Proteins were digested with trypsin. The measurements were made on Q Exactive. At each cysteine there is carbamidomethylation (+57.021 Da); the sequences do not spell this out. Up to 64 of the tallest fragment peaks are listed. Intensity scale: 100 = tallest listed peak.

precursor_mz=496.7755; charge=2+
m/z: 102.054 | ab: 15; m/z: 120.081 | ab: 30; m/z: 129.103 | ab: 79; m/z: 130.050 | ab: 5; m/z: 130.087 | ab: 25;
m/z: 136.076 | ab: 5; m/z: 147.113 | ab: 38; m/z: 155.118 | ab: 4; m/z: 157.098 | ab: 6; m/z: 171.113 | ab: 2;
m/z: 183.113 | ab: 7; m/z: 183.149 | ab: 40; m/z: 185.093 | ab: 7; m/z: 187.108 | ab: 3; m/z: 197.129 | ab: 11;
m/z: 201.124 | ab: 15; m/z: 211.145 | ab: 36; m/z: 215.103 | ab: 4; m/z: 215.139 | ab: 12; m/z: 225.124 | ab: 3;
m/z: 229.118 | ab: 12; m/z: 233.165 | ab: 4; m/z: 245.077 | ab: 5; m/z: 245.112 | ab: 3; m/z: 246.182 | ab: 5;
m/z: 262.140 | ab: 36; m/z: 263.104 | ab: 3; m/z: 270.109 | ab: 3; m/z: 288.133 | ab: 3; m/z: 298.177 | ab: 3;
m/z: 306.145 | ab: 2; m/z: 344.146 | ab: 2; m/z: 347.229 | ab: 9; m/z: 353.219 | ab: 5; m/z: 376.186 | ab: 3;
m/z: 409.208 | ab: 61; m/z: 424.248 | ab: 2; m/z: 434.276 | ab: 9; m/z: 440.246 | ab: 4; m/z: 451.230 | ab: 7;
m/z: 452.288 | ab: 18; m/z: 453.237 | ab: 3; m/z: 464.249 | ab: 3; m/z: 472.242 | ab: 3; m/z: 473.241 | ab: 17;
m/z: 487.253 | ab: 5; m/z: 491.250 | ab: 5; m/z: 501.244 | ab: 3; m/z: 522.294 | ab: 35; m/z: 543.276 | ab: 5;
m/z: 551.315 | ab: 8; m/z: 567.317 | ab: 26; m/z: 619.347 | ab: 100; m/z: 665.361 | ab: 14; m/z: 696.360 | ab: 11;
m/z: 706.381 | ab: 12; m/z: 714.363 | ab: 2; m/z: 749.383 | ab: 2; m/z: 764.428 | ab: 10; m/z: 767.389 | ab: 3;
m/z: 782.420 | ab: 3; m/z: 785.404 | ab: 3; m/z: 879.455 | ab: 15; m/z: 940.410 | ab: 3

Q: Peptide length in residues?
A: 9 residues in total.

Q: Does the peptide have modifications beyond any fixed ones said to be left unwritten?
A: No, none to report.

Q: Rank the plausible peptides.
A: LDVNGFTVK
Certainty: very strong, 99%

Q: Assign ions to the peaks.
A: y(1) +K at 147.113, y(2) +V at 246.182, y(3) +T at 347.229, y(5) +GF at 551.315, y(6) +N at 665.361, y(7) +V at 764.428, y(8) +D at 879.455, b(2) +LD at 229.118, y(1)-H2O at 129.103, y(1)-NH3 at 130.087, a(2) at 201.124, int GFT-H2O at 288.133, int GFT at 306.145, imm. F at 120.081
Likely also present: ELKVDEASPLFDK [z=3] - y(2) at 262.140, y(3) at 409.208, y(4) at 522.294, y(5) at 619.347, y(6) at 706.381, b(6) at 714.363, b(7) at 785.404